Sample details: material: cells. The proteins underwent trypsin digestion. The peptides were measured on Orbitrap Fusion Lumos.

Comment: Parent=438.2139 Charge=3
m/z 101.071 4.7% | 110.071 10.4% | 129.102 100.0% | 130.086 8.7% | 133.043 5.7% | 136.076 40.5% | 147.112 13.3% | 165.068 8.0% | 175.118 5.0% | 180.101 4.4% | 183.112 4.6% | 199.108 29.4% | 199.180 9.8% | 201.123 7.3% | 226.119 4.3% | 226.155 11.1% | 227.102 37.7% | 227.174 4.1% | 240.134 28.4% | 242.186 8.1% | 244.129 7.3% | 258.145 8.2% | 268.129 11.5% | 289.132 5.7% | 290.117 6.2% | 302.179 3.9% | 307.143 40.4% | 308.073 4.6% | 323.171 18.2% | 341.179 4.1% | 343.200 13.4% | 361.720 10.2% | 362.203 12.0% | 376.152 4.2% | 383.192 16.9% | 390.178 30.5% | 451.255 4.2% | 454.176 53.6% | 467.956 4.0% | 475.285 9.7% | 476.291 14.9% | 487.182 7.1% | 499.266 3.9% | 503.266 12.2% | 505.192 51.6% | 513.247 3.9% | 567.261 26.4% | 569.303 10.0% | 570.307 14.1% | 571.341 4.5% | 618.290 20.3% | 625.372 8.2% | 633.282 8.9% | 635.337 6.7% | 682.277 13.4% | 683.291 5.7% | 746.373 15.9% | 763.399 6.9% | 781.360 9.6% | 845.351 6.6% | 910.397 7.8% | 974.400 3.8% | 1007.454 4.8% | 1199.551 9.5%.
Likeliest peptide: LKPEYDIM(ox)C(cam)K 99%
Modified residues: oxidation on M8 and carbamidomethylation on C9 | Formula: C57H93N13O18S2 | Calculated mass: 1311.6203 Da | Precursor error: -0.3 ppm | Share of listed intensity explained: 54% | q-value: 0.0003
Fragment matches: y1-H2O (129.10), y1-NH3 (130.09), immonium C(cam) (133.04), immonium Y (136.08), y1 (147.11), b2 (242.19), y2-H2O (289.13), y2-NH3 (290.12), y2 (307.14), int(DIM(ox)) (376.15), y3-CH4SO (390.18), b4-NH3 (451.26), y3 (454.18), y4-CH4SO (503.27), int(PEYD) (505.19), y4 (567.26), y5-CH4SO (618.29), b6 (746.37), y6 (845.35), y7-CH4SO (910.40), y7 (974.40), y8-CH4SO (1007.45), y9 (1199.55)